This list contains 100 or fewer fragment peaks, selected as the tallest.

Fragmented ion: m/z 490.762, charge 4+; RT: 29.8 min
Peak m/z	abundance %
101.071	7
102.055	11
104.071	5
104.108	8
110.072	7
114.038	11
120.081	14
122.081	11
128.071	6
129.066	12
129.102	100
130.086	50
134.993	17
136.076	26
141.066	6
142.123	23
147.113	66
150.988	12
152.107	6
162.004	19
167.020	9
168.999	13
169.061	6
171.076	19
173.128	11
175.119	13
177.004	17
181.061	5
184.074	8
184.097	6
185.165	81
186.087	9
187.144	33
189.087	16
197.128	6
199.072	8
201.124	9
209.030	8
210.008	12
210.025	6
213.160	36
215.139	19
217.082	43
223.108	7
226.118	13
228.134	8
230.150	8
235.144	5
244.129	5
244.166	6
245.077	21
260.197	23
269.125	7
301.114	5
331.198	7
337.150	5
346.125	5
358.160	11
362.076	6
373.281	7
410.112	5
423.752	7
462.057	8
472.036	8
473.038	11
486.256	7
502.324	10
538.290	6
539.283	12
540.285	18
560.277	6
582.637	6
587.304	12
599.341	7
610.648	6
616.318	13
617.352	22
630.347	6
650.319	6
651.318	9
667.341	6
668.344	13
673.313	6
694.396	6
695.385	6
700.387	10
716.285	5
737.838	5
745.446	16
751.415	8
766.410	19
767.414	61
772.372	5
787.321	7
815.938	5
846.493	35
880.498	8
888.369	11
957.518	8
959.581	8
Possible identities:
1. ITDENKDNALTKDEILK [99%]
Mods: none
Elemental formula: C83H142N22O32
Explained intensity: 35%
Cleavages seen: 14 of 16
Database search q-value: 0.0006
Residues the ladder does not order: D7-A9
Annotation: 147.113 (y1), 260.197 (y2), 373.281 (y3), 187.144 (y3(2+)), 502.324 (y4), 617.352 (y5), 745.446 (y6), 846.493 (y7), 423.752 (y7(2+)), 959.581 (y8), 630.347 (y11(2+)), 694.396 (y12(2+)), 751.415 (y13(2+)), 815.938 (y14(2+)), 582.637 (y15(3+)), 616.318 (y16(3+)), 215.139 (b2), 129.102 (y1-H2O), 130.086 (y1-NH3), 599.341 (y5-H2O), 197.128 (b2-H2O), 486.256 (precursor-H2O(4+)), 301.114 (internal-DNA), 346.125 (internal-TDE), 358.160 (internal-DEI), 102.055 (immonium E)

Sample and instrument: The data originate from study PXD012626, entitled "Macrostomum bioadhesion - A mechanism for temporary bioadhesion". Sample source (organism): Macrostomum lignano. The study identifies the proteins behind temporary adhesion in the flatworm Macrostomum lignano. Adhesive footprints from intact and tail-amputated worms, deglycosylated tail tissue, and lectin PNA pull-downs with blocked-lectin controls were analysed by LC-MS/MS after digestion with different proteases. Sample details: strain: DV1. The digest was prepared with trypsin. Measured on Q Exactive (HCD).